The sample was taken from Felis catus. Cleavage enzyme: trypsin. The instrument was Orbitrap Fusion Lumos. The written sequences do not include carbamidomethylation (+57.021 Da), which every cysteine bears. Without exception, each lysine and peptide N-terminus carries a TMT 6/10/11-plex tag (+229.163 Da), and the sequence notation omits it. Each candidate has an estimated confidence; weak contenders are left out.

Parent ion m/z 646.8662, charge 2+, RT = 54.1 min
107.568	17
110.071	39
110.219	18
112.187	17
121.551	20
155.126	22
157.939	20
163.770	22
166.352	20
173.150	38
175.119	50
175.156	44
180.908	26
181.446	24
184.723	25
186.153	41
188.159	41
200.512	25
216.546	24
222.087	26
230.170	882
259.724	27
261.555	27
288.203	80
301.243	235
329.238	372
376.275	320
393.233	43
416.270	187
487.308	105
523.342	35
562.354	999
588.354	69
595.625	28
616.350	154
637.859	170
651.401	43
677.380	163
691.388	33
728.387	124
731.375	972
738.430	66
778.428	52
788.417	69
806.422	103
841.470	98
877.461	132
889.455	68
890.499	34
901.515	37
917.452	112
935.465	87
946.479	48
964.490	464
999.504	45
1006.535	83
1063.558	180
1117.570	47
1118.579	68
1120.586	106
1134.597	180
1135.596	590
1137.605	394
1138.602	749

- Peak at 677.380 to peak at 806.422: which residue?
  The gap equals 129.042 and corresponds to glutamate (E), which has a residue mass of 129.043.

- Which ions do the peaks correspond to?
  cleaved tag = 230.170; a1 = 301.243; b1 = 329.238; y1 = 376.275; b2 = 416.270; b3 = 487.308; y2 = 562.354; a4 = 588.354; b4 = 616.350; parent-18^2 = 637.859; y3 = 677.380; b5 = 731.375; y4-18 = 788.417; y4 = 806.422; y5 = 877.461; a6 = 889.455; b6 = 917.452; y6-18 = 946.479; y6 = 964.490

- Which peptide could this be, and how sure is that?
  VSAEDWK, probability 99%

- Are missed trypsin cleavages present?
  Zero missed sites.

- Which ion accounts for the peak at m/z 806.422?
  The peak at m/z 806.422 belongs to y4, i.e. the last 4 residues (EDWK), charge 1+.

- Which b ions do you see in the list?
  b1, b2, b3, b4, b5 and b6.